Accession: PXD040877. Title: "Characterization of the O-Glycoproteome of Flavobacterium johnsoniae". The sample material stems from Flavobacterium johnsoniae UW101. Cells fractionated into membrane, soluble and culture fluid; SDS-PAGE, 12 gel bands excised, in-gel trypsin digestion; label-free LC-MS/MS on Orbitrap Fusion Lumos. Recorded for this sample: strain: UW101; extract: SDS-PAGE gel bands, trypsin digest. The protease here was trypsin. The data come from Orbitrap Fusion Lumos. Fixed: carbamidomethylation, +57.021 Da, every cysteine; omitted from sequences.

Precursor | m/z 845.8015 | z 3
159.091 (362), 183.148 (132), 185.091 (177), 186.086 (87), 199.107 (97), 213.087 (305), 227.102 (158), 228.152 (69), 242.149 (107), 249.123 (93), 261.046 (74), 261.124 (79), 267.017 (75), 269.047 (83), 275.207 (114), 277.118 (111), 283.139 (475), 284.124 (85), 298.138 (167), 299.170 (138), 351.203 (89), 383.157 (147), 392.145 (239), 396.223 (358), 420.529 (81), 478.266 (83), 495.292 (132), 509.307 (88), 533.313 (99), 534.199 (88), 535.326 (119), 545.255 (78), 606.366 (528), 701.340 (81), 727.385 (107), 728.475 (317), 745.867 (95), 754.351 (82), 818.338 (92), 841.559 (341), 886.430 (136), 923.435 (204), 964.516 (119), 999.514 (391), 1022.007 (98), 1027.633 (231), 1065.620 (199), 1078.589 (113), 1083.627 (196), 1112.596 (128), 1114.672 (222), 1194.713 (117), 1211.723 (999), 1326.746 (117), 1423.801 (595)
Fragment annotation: 275.207 y2 +KK; 728.475 y6; 841.559 y7 +I; 1027.633 y8 +W; 1114.672 y9 +S; 1211.723 y10 +P; 606.366 y10²⁺; 1326.746 y11 +D; 1423.801 y12 +P; 964.516 y16²⁺; 396.223 b4; 509.307 b5 +L; 999.514 b9; 1112.596 b10 +L; 183.148 a2; 185.091 int(PS); 186.086 int(GQ); 213.087 int(PD); 242.149 int(QL); 249.123 int(FE-CO); 277.118 int(FE); 283.139 int(PGQ); 299.170 int(GQL); 392.145 int(FED); 495.292 int(PGQLV); 727.385 int(PSWISR); 159.091 imm. W
Possible identities:
- LPGQLVFEDLPDPSWISRPLKK	firm, 99%
Modifications: none | Calculated monoisotopic mass: 2534.3897 Da | Precursor error: -2.8 ppm | Cleavages seen: 12 of 21 | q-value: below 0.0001 | Observed mass: 2534.383 Da